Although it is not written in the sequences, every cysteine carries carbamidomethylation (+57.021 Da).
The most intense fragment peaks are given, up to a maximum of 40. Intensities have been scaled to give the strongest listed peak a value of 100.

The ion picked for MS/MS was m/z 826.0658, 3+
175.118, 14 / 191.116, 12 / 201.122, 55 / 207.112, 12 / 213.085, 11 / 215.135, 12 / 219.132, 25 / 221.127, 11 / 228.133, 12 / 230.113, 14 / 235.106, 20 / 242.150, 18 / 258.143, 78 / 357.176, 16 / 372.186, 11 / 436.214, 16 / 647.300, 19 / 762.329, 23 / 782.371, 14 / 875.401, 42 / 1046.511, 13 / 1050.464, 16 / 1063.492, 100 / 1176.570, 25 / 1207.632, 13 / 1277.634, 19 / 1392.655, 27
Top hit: QKDQAAAASAAADTISTLDAFTSSL with a sodium ion in place of a proton (+21.982 Da); the site is not settled
Match probability: 0.40
Lower-ranked matches: none
Precursor neutral mass: 2475.176 Da
Ions assigned:
- y2-H2O, 201.122
- y2, 219.132
- internal AAS, 230.113
- b7(2+), 357.176
- b3, 372.186
- b9(2+), 436.214
- y7, 762.329
- y8, 875.401
- y10, 1063.492
- y11, 1176.570
- y12, 1277.634
- y13, 1392.655

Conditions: The sample was obtained from Phaeodactylum tricornutum. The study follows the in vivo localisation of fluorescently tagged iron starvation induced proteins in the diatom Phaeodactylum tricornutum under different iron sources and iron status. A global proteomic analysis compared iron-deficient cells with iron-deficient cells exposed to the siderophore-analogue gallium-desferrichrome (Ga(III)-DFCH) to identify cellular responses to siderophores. The sample: material: cells. The proteins underwent trypsin digestion. What were the spectra measured on? Q Exactive Plus.